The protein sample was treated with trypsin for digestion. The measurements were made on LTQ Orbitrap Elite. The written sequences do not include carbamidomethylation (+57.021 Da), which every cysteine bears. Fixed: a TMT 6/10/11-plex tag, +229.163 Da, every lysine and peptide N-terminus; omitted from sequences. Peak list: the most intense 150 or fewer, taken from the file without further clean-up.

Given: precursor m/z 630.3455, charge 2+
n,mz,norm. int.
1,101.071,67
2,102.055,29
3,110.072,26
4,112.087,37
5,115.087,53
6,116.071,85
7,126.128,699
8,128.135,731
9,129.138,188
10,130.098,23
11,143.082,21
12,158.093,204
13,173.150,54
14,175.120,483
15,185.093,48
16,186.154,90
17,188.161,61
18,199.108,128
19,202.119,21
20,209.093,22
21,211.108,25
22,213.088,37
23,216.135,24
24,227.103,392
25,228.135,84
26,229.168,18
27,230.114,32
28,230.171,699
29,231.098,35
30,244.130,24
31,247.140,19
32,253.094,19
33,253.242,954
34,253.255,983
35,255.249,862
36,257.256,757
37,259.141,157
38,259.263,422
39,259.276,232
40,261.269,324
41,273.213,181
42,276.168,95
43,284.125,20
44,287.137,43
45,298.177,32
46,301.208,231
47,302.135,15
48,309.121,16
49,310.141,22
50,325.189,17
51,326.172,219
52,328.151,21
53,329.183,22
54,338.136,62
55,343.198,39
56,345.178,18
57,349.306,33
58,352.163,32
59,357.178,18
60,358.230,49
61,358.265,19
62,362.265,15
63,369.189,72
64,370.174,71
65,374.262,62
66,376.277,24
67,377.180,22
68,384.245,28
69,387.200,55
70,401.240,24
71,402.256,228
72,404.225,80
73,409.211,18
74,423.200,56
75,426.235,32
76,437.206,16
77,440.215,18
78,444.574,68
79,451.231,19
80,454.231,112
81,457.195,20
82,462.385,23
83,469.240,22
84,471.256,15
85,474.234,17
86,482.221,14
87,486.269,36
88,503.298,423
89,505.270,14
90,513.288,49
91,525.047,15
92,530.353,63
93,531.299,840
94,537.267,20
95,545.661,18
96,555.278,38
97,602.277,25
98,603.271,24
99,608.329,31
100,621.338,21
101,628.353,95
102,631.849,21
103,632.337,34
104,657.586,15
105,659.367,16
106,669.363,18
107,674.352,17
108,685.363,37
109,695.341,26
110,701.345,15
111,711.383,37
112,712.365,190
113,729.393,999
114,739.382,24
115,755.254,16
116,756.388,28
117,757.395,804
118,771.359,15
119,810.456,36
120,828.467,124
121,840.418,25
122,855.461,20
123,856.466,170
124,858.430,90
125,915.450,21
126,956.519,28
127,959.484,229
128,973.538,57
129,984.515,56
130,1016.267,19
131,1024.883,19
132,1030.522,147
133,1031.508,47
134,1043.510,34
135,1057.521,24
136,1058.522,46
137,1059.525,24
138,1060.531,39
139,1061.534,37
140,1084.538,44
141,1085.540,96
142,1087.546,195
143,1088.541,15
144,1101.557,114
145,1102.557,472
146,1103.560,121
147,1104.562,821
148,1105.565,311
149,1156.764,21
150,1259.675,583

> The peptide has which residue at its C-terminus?
Arginine, symbol R.

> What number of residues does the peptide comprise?
A total of 9 residues.

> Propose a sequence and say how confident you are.
ATEPEVQTR, firm

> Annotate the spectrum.
729.393 is y6 | 531.299 is b3 | 757.395 is b5 | 128.135 is reporter | 230.171 is tag ion | 126.128 is reporter | 1259.675 is p | 175.120 is y1 | 503.298 is y4 | 301.208 is b1 | 959.484 is y8 | 402.256 is b2 | 326.172 is PEV internal | 158.093 is y1-NH3 | 712.365 is y6-NH3 | 129.138 is reporter | 273.213 is a1 | 856.466 is b6 | 259.141 is y2-NH3 | 828.467 is a6 | 454.231 is PEVQ internal | 276.168 is y2 | 628.353 is b4 | 858.430 is y7 | 404.225 is y3 | 101.071 is Imm-Q | 374.262 is a2 | 984.515 is b7 | 387.200 is y3-NH3 | 513.288 is b3-H2O | 555.278 is PEVQT internal | 112.087 is Imm-R-NH3 | 711.383 is y6-H2O | 486.269 is y4-NH3 | 632.337 is y5 | 102.055 is Imm-E | 384.245 is b2-H2O | 840.418 is y7-H2O | 739.382 is b5-H2O | 329.183 is VQT internal | 310.141 is TEP-H2O internal | 621.338 is p-H2O^2 | 328.151 is TEP internal | 457.195 is TEPE internal | 357.178 is EVQ internal

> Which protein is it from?
Calcium signal-modulating cyclophilin ligand (MGAL_10B079874, A0A8B6GUM9), residues 76 to 84.

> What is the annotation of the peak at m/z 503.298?
m/z 503.298 is y4: the last 4 residues (VQTR), charge 1+.